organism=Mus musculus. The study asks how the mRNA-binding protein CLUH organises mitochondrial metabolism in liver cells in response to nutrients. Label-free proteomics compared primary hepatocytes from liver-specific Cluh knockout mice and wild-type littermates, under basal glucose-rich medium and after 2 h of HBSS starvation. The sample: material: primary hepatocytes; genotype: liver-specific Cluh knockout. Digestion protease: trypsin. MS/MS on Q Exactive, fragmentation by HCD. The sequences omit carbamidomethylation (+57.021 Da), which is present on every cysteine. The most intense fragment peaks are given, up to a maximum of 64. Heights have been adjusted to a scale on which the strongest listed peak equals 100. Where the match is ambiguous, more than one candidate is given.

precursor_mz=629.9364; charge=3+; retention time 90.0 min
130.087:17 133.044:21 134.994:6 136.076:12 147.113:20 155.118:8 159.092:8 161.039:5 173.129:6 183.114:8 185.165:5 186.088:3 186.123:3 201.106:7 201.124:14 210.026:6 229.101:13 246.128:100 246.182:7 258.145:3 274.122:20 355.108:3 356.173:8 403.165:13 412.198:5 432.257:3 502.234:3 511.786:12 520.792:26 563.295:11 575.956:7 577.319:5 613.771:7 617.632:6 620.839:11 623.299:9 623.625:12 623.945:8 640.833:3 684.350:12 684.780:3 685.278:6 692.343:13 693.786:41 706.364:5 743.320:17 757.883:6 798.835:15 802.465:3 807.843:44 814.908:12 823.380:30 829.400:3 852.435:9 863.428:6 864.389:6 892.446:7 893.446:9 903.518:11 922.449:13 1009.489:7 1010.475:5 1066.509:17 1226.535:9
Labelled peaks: 147.11 is y1 +K, 432.26 is y3 +RE, 563.30 is y4 +M, 692.34 is y5 +E, 823.38 is y6 +M, 412.20 is y6²⁺, 922.45 is y7 +V, 1009.49 is y8 +S, 1066.51 is y9 +G, 1226.54 is y10 +C, 613.77 is y10²⁺, 693.79 is y11²⁺ +C, 743.32 is y12²⁺ +V, 807.84 is y13²⁺ +E, 864.39 is y14²⁺ +I, 274.12 is b2 +CI, 403.17 is b3 +E, 502.23 is b4 +V, 130.09 is y1-NH3, 258.15 is y2-H2O, 684.78 is y11-H2O²⁺, 685.28 is y11-NH3²⁺, 798.84 is y13-H2O²⁺, 133.04 is a1, 246.13 is a2
Interpretation: CIEVCCGSVMEMREK (confident)
Mods: only the fixed ones; Calculated monoisotopic mass: 1886.7817 Da; Error: +3.0 ppm; Matched intensity: 59%; Backbone bonds with an ion: 13 of 14; Source protein: Sodium/potassium-transporting ATPase subunit alpha-1 (Atp1a1, Q8VDN2)
Likely co-fragmented peptide: FAHTNIESLVK (2+), giving 246.18 is y2, 356.17 is b3, 684.35 is b6, 802.47 is y7, 903.52 is y8